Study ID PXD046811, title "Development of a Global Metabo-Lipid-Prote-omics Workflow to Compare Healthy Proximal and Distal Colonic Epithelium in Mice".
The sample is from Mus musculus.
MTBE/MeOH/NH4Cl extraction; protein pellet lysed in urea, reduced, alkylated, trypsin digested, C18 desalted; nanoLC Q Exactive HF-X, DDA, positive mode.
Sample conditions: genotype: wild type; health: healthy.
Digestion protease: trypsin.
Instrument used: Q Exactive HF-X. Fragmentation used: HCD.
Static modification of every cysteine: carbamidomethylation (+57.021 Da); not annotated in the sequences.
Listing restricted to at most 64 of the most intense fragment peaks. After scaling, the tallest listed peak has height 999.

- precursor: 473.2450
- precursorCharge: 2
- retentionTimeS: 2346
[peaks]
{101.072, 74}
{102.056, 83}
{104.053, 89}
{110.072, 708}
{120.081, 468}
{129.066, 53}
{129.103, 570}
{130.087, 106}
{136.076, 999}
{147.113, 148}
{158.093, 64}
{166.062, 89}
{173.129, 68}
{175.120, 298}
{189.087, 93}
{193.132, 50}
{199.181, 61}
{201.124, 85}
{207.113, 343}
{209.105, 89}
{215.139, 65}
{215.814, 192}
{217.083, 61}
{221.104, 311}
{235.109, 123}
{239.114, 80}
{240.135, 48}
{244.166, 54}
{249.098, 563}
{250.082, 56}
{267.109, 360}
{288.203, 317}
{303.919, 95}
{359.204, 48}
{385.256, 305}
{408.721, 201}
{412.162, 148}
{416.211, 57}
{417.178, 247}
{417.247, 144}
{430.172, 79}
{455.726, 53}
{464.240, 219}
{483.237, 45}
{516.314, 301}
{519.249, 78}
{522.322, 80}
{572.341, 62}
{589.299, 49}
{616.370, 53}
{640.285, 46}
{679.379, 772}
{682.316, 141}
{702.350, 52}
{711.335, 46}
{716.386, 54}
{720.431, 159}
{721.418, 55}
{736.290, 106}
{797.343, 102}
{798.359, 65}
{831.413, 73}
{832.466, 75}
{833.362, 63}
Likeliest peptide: EHYVELR
Probability correct: 99%
PTMs: none | Precursor error: +4.1 ppm | Explained intensity: 49% | Measured neutral mass: 944.475 Da | Order not shown by the fragments: none
Fragment matches:
ion	m/z
y1	175.120
y2	288.203
y3	417.247
y4	516.314
y5	679.379
y6^2	408.721
b2	267.109
b3	430.172
y1-17	158.093
b2-18	249.098
b3-18	412.162
a1	102.056
a2	239.114
p-18^2	464.240
imm. H	110.072
imm. Y	136.076